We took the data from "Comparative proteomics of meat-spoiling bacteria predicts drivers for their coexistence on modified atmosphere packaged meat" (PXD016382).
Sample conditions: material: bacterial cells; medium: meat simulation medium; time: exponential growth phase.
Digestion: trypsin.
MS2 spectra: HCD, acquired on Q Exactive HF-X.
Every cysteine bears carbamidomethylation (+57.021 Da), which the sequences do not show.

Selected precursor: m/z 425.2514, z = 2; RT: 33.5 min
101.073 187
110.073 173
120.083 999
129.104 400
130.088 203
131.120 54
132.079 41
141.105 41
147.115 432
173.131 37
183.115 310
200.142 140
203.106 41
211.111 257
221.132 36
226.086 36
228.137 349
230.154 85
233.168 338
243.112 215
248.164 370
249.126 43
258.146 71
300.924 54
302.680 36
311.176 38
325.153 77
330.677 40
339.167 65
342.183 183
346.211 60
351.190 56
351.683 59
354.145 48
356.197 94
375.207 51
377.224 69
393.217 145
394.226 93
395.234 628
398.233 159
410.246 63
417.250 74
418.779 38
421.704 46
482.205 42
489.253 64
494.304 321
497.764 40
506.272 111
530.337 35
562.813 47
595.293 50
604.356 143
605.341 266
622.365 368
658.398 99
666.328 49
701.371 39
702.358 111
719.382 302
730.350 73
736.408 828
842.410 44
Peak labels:
immonium Q: 101.073
immonium F: 120.083
y1-18: 129.104
y1-17: 130.088
y1: 147.115
a2: 200.142
b2-17: 211.111
int. FT-28: 221.132
b2: 228.137
y2-18: 230.154
int. NQ: 243.112
y2: 248.164
int. FT: 249.126
y5-18(2+): 302.680
b3-17: 339.167
int. NQV: 342.183
b3: 356.197
int. QVF: 375.207
y3-18: 377.224
y3: 395.234
int. NQVF: 489.253
y4: 494.304
y5-18: 604.356
y5-17: 605.341
y5: 622.365
y6-17: 719.382
y6: 736.408
Ranked matches: {"LNQVFTK": "99%"}
Calculated mass: 848.4756 Da
Precursor mass error: +14.9 ppm
Explained intensity: 71%
Backbone bonds with an ion: 6 of 6
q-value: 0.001
From protein: Translation initiation factor IF-2 (infB, A0AAW9JZQ6)
Order not fixed by the main ion series: none
Looks chimeric with: FITDHGAIAAQK, charge 3, m/z 424.57; its peaks: y3 346.211, y4 417.250, y5 530.337, y7 658.398